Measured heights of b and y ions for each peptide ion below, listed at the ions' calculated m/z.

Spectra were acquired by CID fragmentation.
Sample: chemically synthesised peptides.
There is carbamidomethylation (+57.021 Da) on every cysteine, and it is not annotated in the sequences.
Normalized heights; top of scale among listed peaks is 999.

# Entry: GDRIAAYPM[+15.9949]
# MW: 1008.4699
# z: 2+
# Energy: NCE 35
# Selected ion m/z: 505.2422
mz | intensity | Annotation
747.378 | 999 | b7
263.106 | 659 | y2
426.169 | 180 | y3
584.315 | 170 | b6
422.719 | 80 | b8(2+)
497.206 | 80 | y4
166.053 | 30 | y1
513.278 | 30 | b5
419.218 | 10 | y7(2+)
442.241 | 10 | b4
681.328 | 10 | y6

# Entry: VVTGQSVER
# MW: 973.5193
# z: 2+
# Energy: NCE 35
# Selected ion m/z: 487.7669
mz | intensity | Annotation
776.390 | 999 | y7
388.698 | 280 | y7(2+)
199.144 | 260 | b2
675.342 | 160 | y6
300.192 | 70 | b3
175.119 | 50 | y1
304.162 | 40 | y2
438.233 | 40 | y8(2+)
618.321 | 40 | y5
403.230 | 30 | y3
357.213 | 20 | b4
800.415 | 20 | b8
572.304 | 10 | b6
671.372 | 10 | b7
875.458 | 10 | y8

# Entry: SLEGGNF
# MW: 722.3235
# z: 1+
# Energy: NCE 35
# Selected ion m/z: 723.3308
mz | intensity | Annotation
523.215 | 999 | y5
558.252 | 799 | b6
394.172 | 280 | y4
444.209 | 140 | b5
330.166 | 90 | b3
387.187 | 50 | b4
280.129 | 30 | y2
337.151 | 30 | y3
636.299 | 20 | y6

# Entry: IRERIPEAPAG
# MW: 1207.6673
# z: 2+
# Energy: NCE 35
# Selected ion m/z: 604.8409
mz | intensity | Annotation
447.761 | 999 | b7(2+)
244.129 | 360 | y3
567.325 | 290 | b10(2+)
483.280 | 280 | b8(2+)
541.262 | 260 | y6
810.447 | 220 | y8
939.489 | 190 | y9
399.235 | 120 | b3
315.166 | 110 | y4
555.336 | 100 | b4
531.806 | 90 | b9(2+)
270.192 | 80 | b2
548.299 | 80 | y10(2+)
654.346 | 80 | y7
383.240 | 70 | b6(2+)
668.420 | 60 | b5
470.248 | 40 | y9(2+)
894.516 | 30 | b7
965.553 | 30 | b8
444.209 | 20 | y5
765.473 | 20 | b6
334.714 | 10 | b5(2+)

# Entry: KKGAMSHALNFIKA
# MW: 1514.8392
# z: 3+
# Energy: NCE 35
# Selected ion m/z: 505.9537
mz | intensity | Annotation
649.856 | 999 | b12(2+)
694.379 | 779 | y13(2+)
630.332 | 370 | y12(2+)
593.313 | 300 | b11(2+)
713.903 | 230 | b13(2+)
705.429 | 180 | y6
370.697 | 130 | b7(2+)
406.216 | 120 | b8(2+)
462.758 | 120 | b9(2+)
478.302 | 120 | y4
218.150 | 110 | y2
776.466 | 110 | y7
592.345 | 100 | y5
457.266 | 90 | y8(2+)
519.779 | 50 | b10(2+)
385.256 | 40 | b4
603.328 | 40 | b6
239.655 | 30 | y4(2+)
331.234 | 30 | y3
353.218 | 30 | y6(2+)
388.737 | 30 | y7(2+)
566.303 | 30 | y10(2+)
811.424 | 30 | b8
257.197 | 20 | b2
516.296 | 20 | b5
601.821 | 20 | y11(2+)
740.387 | 20 | b7
500.782 | 10 | y9(2+)

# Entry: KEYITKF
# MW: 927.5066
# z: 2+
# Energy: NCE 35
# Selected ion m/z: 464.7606
mz | intensity | Annotation
800.419 | 999 | y6
635.340 | 759 | b5
763.435 | 759 | b6
671.376 | 729 | y5
166.086 | 410 | y1
534.292 | 270 | b4
395.229 | 250 | y3
294.181 | 240 | y2
382.221 | 210 | b6(2+)
258.145 | 140 | b2
421.208 | 130 | b3
508.313 | 130 | y4
318.174 | 70 | b5(2+)
400.713 | 30 | y6(2+)
336.192 | 10 | y5(2+)

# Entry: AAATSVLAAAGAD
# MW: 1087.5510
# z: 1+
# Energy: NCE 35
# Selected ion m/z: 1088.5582
mz | intensity | Annotation
955.521 | 999 | b12
884.484 | 689 | b11
827.462 | 633 | b10
756.425 | 492 | b9
685.388 | 197 | b8
614.351 | 98 | b7
588.299 | 84 | y7
875.447 | 28 | y10
946.484 | 28 | y11
501.267 | 14 | b6
687.367 | 14 | y8

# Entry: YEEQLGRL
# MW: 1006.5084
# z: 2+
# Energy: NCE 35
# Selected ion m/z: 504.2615
mz | intensity | Annotation
715.410 | 999 | y6
345.224 | 599 | y3
293.113 | 549 | b2
438.714 | 420 | b7(2+)
458.309 | 300 | y4
586.367 | 250 | y5
663.298 | 200 | b5
422.156 | 170 | b3
550.214 | 110 | b4
288.203 | 80 | y2
293.687 | 60 | y5(2+)
422.730 | 60 | y7(2+)
844.452 | 60 | y7
358.208 | 40 | y6(2+)
720.320 | 40 | b6
876.421 | 40 | b7

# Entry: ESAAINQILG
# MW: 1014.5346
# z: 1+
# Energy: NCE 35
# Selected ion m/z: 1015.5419
mz | intensity | Annotation
827.426 | 999 | b8
940.510 | 769 | b9
714.342 | 299 | b7
799.467 | 115 | y8
544.309 | 103 | y5
586.283 | 46 | b6
657.393 | 46 | y6
472.240 | 34 | b5
728.430 | 34 | y7
430.266 | 11 | y4

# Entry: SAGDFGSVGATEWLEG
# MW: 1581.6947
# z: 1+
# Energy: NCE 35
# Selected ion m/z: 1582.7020
mz | intensity | Annotation
1507.670 | 999 | b15
1378.627 | 597 | b14
1265.543 | 586 | b13
1079.464 | 261 | b12
1252.584 | 250 | y12
862.394 | 239 | y8
849.374 | 185 | b10
1424.633 | 163 | y14
961.463 | 141 | y9
1105.516 | 119 | y11
950.421 | 98 | b11
622.247 | 54 | b7
1048.495 | 54 | y10
721.315 | 22 | b8
805.373 | 22 | y7
778.337 | 11 | b9

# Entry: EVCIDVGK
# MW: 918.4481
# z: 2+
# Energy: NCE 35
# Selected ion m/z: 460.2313
mz | intensity | Annotation
418.230 | 999 | y4
346.176 | 470 | y6(2+)
204.134 | 360 | y2
531.314 | 360 | y5
691.344 | 240 | y6
303.203 | 130 | y3
229.118 | 50 | b2
389.149 | 30 | b3
617.260 | 20 | b5

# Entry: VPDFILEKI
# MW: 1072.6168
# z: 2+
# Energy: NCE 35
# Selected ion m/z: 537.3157
mz | intensity | Annotation
487.781 | 999 | y8(2+)
814.435 | 150 | b7
877.503 | 140 | y7
974.556 | 120 | y8
942.529 | 90 | b8
502.324 | 80 | y4
762.476 | 70 | y6
615.408 | 60 | y5
260.197 | 50 | y2
572.308 | 50 | b5
685.392 | 50 | b6
312.155 | 30 | b3
389.239 | 30 | y3
459.224 | 30 | b4
471.768 | 30 | b8(2+)
197.128 | 20 | b2